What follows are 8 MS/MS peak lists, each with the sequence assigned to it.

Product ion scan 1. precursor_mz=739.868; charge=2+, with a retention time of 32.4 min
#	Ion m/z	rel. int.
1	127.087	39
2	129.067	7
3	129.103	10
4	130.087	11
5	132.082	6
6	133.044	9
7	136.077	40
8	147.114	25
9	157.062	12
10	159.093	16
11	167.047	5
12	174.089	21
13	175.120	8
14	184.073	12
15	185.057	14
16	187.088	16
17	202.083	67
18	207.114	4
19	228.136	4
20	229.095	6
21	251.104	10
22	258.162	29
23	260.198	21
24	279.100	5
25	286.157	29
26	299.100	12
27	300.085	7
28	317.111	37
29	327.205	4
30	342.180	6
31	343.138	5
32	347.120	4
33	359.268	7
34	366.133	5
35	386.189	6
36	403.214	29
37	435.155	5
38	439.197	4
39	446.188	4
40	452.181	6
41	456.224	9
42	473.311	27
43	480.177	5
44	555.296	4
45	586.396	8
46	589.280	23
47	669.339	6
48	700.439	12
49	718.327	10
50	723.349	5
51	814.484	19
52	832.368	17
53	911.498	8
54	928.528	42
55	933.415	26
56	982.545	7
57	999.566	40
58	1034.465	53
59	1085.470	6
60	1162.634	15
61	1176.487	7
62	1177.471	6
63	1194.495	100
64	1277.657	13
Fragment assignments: 129.10 -> y1-H2O; 130.09 -> y1-NH3; 136.08 -> Y immonium; 147.11 -> y1; 174.09 -> a2; 184.07 -> b2-H2O; 185.06 -> b2-NH3; 202.08 -> b2; 228.14 -> int. NI; 229.10 -> int. NN; 251.10 -> int. DY-CO; 260.20 -> y2; 279.10 -> int. DY; 299.10 -> b3-H2O; 300.09 -> b3-NH3; 317.11 -> b3; 327.21 -> int. INV; 342.18 -> int. NNI; 343.14 -> int. NNN; 359.27 -> y3; 366.13 -> int. SDY; 452.18 -> a4; 456.22 -> int. NNNI; 473.31 -> y4; 480.18 -> b4; 586.40 -> y5; 700.44 -> y6; 814.48 -> y7; 911.50 -> y8-NH3; 928.53 -> y8; 982.55 -> y9-NH3; 999.57 -> y9; 1162.63 -> y10; 1277.66 -> y11
Best match: NSDYANNNINVIK
Confidence: 99%
Other candidates: none
Calculated mass: 1477.7161 Da | Measured neutral mass: 1477.721 Da

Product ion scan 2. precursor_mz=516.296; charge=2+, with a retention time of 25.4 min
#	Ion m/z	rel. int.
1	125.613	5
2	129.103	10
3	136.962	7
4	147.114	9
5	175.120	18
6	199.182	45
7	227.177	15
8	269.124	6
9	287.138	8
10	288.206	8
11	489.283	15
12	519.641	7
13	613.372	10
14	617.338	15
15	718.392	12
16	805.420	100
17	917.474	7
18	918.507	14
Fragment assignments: 175.12 -> y1; 199.18 -> a2; 227.18 -> b2; 489.28 -> y5; 617.34 -> y6; 718.39 -> y7; 805.42 -> y8; 918.51 -> y9
Best match: ILSTQSVGAR
Confidence: 99%
Other candidates: none
Calculated mass: 1030.5771 Da | Measured neutral mass: 1030.577 Da

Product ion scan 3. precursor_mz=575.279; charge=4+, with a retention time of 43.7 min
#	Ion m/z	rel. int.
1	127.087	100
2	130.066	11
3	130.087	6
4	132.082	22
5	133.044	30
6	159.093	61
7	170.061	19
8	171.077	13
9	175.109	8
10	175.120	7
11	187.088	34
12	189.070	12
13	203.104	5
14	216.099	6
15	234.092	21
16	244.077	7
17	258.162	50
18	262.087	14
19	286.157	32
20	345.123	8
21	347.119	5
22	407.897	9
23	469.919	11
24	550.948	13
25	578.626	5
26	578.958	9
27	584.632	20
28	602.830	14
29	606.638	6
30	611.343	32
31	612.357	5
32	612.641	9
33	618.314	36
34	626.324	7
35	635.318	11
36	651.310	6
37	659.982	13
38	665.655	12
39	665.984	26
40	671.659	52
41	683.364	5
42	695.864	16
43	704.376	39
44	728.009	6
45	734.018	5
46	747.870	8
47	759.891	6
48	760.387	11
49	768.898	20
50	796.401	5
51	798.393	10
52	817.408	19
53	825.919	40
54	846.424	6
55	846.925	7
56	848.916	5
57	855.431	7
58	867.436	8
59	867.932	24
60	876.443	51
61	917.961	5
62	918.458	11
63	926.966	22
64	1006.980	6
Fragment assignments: 133.04 -> C(cam) immonium; 159.09 -> W immonium; 175.11 -> int. TT-CO; 175.12 -> y1; 203.10 -> int. TT; 216.10 -> int. TN; 234.09 -> int. C[+57.0215]T-CO; 244.08 -> int. C[+57.0215]T-H2O; 258.16 -> a2; 262.09 -> int. C[+57.0215]T; 286.16 -> b2; 347.12 -> int. WC[+57.0215]; 407.90 -> y9+++; 469.92 -> y11+++; 550.95 -> y13+++; 584.63 -> y14+++; 602.83 -> y9-NH3++; 611.34 -> y9++; 618.31 -> y15+++; 671.66 -> y16+++; 695.86 -> y11-NH3++; 704.38 -> y11++; 759.89 -> y12-H2O++; 760.39 -> y12-NH3++; 768.90 -> y12++; 817.41 -> y13-NH3++; 825.92 -> y13++; 867.44 -> y14-H2O++; 867.93 -> y14-NH3++; 876.44 -> y14++; 917.96 -> y15-H2O++; 918.46 -> y15-NH3++; 926.97 -> y15++; 1006.98 -> y16++
Best match: VWC[+57.0215]TTNEGEPMRIVYRMR
Confidence: 90%
Other candidates: none
Calculated mass: 2297.0867 Da | Measured neutral mass: 2297.087 Da

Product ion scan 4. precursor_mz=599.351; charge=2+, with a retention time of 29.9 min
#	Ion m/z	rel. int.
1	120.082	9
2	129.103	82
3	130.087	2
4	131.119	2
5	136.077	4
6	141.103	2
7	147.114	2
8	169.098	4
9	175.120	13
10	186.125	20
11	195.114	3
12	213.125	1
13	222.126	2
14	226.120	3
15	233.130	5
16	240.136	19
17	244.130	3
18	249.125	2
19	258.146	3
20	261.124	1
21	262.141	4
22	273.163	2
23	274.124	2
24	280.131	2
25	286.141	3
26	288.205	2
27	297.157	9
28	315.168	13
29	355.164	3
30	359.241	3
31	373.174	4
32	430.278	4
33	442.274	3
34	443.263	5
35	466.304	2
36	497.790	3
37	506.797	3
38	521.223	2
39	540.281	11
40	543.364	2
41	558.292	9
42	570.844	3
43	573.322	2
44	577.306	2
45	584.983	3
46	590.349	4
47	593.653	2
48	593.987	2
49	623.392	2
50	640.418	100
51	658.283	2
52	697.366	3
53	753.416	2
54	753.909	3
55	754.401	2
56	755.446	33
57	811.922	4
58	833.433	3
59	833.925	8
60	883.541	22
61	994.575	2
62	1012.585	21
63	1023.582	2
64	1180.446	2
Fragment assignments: 169.10 -> b2-NH3; 175.12 -> y1; 186.13 -> b2; 240.14 -> int. KE-H2O; 244.13 -> int. KD; 258.15 -> int. KE; 288.21 -> y2; 297.16 -> b3-H2O; 315.17 -> b3; 355.16 -> int. EKD-H2O; 359.24 -> y3; 373.17 -> int. EKD; 430.28 -> y4; 442.27 -> y8++; 443.26 -> b4; 466.30 -> int. PLAAL; 497.79 -> y9-H2O++; 506.80 -> y9++; 540.28 -> b5-H2O; 543.36 -> y5; 558.29 -> b5; 570.84 -> y10++; 590.35 -> precursor-H2O++; 623.39 -> y6-NH3; 640.42 -> y6; 755.45 -> y7; 883.54 -> y8; 994.58 -> y9-H2O; 1012.59 -> y9; 1023.58 -> b10
Best match: GKEKDPLAALR
Confidence: 99%
Other candidates: none
Calculated mass: 1196.6877 Da | Measured neutral mass: 1196.687 Da

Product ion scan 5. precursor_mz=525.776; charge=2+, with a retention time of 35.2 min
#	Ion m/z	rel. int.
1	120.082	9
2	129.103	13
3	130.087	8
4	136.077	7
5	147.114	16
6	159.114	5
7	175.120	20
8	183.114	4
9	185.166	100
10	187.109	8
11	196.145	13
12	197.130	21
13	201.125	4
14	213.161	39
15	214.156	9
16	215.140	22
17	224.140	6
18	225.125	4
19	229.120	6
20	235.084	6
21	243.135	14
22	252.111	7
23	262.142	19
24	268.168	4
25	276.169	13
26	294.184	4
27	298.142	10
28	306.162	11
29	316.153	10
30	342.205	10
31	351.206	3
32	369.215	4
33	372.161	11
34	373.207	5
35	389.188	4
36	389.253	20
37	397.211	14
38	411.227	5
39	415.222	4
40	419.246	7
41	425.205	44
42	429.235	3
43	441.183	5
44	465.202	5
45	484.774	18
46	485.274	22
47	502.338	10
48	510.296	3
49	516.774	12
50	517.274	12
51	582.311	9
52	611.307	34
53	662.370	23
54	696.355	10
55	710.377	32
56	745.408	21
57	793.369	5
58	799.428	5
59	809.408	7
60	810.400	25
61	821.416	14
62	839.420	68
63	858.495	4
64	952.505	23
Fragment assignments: 175.12 -> y1; 214.16 -> a2; 224.14 -> b2-H2O; 225.13 -> b2-NH3; 276.17 -> y2; 372.16 -> b3-NH3; 389.19 -> b3; 389.25 -> y3; 502.34 -> y4; 516.77 -> precursor-H2O++; 517.27 -> precursor-H2O++ 13C; 662.37 -> y5; 745.41 -> y6-CH4SO; 809.41 -> y6; 858.50 -> y7-CH4SO
Best match: QLM[+15.9949]C[+57.0215]LLTR
Confidence: 90%
Other candidates: none
Calculated mass: 1049.5362 Da | Measured neutral mass: 1049.537 Da

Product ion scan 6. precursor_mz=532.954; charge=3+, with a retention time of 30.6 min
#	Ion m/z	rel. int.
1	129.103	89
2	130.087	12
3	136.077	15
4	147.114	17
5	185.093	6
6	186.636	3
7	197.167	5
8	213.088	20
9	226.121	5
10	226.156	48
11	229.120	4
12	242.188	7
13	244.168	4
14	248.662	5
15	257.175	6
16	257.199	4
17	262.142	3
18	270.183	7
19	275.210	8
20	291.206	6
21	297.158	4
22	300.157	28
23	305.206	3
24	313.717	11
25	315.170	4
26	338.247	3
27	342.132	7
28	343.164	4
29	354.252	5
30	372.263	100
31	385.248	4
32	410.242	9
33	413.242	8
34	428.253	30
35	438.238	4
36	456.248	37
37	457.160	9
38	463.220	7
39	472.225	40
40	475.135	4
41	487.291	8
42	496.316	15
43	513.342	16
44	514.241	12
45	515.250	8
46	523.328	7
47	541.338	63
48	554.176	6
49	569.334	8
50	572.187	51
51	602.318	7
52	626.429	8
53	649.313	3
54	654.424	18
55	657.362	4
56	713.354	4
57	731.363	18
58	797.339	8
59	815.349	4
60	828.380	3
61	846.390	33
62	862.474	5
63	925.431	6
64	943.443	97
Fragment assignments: 129.10 -> y1-H2O; 130.09 -> y1-NH3; 147.11 -> y1; 185.09 -> int. PD-CO; 186.64 -> y3++; 213.09 -> int. PD; 226.16 -> int. PK; 229.12 -> int. DL; 242.19 -> b2; 257.20 -> y2-H2O; 275.21 -> y2; 300.16 -> int. ADL; 315.17 -> int. KAD; 342.13 -> int. PDE; 354.25 -> y3-H2O; 372.26 -> y3; 410.24 -> b4-H2O; 413.24 -> int. ADLI; 428.25 -> b4; 457.16 -> int. PDED; 463.22 -> y8-H2O++; 472.23 -> y8++; 475.14 -> int. DEDD; 487.29 -> y4; 513.34 -> a5; 523.33 -> b5-H2O; 541.34 -> b5; 572.19 -> int. PDEDD; 602.32 -> y5; 626.43 -> a6; 654.42 -> b6; 713.35 -> y6-H2O; 731.36 -> y6; 828.38 -> y7-H2O; 846.39 -> y7; 925.43 -> y8-H2O; 943.44 -> y8
Best match: IKADLIPDEDDPKK
Confidence: 99%
Other candidates: none
Calculated mass: 1595.8407 Da | Measured neutral mass: 1595.840 Da

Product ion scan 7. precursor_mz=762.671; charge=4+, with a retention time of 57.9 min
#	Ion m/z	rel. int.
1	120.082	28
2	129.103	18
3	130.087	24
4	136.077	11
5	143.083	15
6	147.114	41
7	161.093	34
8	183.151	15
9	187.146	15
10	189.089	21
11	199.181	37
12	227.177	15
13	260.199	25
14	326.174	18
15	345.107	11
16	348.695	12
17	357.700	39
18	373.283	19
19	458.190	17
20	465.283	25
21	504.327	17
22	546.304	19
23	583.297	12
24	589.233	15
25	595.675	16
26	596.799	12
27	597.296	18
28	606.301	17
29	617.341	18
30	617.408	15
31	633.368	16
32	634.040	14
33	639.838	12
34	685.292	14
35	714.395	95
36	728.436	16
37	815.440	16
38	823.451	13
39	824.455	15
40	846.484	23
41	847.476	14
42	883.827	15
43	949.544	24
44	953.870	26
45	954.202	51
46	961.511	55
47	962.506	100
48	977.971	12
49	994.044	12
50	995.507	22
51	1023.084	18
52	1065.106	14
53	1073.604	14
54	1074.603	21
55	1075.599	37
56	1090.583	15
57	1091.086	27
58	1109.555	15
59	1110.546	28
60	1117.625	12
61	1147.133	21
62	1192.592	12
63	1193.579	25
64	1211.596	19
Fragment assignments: 120.08 -> F immonium; 161.09 -> a2; 189.09 -> b2; 326.17 -> int. PLD; 348.70 -> y7-H2O++; 357.70 -> y7++; 546.30 -> y5; 617.34 -> y6; 714.40 -> y7; 815.44 -> y8; 883.83 -> y23+++; 953.87 -> y25+++; 954.20 -> y25+++ 13C; 962.51 -> y9; 1075.60 -> y10; 1090.58 -> y19++; 1091.09 -> y19++ 13C; 1147.13 -> y20++
Best match: TSPLDLKLGHNNWLRQVLFTPATQAAR
Confidence: 90%
Other candidates: none
Calculated mass: 3046.6465 Da | Measured neutral mass: 3046.655 Da

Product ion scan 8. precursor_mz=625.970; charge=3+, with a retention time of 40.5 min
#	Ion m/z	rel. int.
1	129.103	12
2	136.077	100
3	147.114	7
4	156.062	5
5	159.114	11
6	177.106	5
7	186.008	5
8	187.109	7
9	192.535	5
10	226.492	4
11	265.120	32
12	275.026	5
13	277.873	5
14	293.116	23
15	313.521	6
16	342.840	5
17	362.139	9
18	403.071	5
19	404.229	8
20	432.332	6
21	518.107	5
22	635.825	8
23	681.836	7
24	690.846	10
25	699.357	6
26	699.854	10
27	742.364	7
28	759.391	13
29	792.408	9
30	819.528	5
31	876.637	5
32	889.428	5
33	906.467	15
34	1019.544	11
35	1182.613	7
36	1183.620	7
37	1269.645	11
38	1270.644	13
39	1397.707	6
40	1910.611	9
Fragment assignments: 129.10 -> y1-H2O; 136.08 -> Y immonium; 147.11 -> y1; 159.11 -> int. SV-CO; 187.11 -> int. SV; 265.12 -> a2; 293.12 -> b2; 362.14 -> b3-H2O; 690.85 -> y11-NH3++; 699.36 -> y11++; 742.36 -> y6-NH3; 759.39 -> y6; 792.41 -> y13++; 889.43 -> y7-NH3; 906.47 -> y7; 1019.54 -> y8; 1182.61 -> y9; 1183.62 -> y9 13C; 1269.65 -> y10; 1270.64 -> y10 13C; 1397.71 -> y11
Best match: YESVQSYLFNNRNNK
Confidence: 99%
Other candidates: none
Calculated mass: 1874.8911 Da | Measured neutral mass: 1874.888 Da

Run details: The digest was prepared with trypsin. Acquisition details: instrument Orbitrap Exploris 480, fragmentation HCD.